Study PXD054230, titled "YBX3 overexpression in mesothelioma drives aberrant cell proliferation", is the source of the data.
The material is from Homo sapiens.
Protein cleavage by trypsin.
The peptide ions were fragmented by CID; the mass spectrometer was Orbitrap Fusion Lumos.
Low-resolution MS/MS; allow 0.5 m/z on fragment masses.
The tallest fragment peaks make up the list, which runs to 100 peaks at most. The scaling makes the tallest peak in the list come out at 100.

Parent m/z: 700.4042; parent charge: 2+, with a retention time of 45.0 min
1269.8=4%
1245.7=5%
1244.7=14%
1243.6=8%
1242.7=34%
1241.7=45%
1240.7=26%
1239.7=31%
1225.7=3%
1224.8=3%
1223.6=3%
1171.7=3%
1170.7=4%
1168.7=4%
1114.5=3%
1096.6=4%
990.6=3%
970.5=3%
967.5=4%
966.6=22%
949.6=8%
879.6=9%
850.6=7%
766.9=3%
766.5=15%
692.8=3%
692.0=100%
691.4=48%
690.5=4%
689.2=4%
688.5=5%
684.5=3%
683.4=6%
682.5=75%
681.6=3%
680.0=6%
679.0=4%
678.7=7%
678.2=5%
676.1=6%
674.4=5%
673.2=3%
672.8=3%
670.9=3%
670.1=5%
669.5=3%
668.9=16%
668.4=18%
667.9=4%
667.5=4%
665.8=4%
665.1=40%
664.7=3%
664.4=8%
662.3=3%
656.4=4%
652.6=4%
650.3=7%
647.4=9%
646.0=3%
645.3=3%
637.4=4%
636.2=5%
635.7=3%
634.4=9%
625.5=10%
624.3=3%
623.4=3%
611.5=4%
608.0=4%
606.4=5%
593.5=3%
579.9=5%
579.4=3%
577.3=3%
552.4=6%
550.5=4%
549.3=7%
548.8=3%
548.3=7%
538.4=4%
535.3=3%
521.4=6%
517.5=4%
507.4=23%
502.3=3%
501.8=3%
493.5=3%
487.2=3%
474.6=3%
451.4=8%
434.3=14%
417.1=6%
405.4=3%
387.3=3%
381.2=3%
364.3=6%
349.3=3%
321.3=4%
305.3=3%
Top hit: [+304.2071]-ESLGGNSK[+304.2071]
ID confidence: very high
PTMs: a TMTpro tag on the N-terminus and a TMTpro tag on K8
Monoisotopic mass: 1398.7964 Da
Backbone bonds with an ion: 5 of 7
Protein's organism: Homo sapiens
Neutral mass: 1398.794 Da
Peaks accounted for: 451.4 (y1); 538.4 (y2); 766.5 (y5); 879.6 (y6); 966.6 (y7); 434.3 (b1); 634.4 (b3); 606.4 (a3); 967.5 (y7+i)